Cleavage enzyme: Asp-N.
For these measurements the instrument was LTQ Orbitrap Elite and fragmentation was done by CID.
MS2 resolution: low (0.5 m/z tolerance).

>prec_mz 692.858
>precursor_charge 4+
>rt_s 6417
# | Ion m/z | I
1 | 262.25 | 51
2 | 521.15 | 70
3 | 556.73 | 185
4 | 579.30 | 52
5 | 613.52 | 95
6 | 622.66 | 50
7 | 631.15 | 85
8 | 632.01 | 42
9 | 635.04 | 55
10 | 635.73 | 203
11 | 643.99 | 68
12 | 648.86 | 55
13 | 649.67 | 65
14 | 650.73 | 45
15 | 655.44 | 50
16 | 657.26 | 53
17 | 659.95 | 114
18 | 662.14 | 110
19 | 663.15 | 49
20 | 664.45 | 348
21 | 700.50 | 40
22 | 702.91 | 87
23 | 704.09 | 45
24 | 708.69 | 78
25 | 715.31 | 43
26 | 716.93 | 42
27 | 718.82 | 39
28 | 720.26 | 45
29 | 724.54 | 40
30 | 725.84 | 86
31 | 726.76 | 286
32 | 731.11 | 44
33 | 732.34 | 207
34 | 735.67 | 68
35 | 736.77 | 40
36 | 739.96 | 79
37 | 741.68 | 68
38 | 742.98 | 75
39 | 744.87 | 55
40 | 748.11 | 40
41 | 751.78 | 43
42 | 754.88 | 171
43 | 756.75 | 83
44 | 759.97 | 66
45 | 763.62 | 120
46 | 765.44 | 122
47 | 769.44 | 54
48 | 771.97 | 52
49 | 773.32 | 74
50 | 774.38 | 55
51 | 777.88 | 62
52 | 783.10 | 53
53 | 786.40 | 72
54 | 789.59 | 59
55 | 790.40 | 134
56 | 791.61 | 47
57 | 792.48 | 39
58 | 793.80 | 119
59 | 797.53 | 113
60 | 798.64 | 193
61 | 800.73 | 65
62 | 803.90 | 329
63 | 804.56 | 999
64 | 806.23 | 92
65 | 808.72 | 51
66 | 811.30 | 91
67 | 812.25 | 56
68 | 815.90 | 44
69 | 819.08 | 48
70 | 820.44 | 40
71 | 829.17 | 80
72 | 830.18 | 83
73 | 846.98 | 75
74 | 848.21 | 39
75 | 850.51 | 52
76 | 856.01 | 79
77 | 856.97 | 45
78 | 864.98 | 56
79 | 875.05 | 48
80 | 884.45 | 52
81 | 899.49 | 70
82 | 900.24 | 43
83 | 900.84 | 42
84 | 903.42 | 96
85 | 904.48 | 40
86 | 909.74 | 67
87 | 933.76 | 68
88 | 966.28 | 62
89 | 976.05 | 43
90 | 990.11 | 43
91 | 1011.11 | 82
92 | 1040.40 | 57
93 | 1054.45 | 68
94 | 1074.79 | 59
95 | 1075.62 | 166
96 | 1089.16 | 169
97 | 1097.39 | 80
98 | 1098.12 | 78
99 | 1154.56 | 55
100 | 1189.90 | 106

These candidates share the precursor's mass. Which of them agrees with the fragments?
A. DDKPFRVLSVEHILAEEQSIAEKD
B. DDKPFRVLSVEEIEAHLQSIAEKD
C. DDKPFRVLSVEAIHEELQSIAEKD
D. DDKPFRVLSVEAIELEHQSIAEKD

Answer: B
b and y ions matched to peaks: 22 for A, 31 for B, 28 for C and 26 for D.

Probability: 0.99
Fragment assignments: 804.56 y(21)³⁺, 732.34 b(19)³⁺, 790.40 y(7), 797.53 y(14)-H2O²⁺, 662.14 y(6), 1189.90 b(21)²⁺, 903.42 y(8), 806.23 y(14)²⁺, 663.15 y(6) iso1, 904.48 y(8) iso1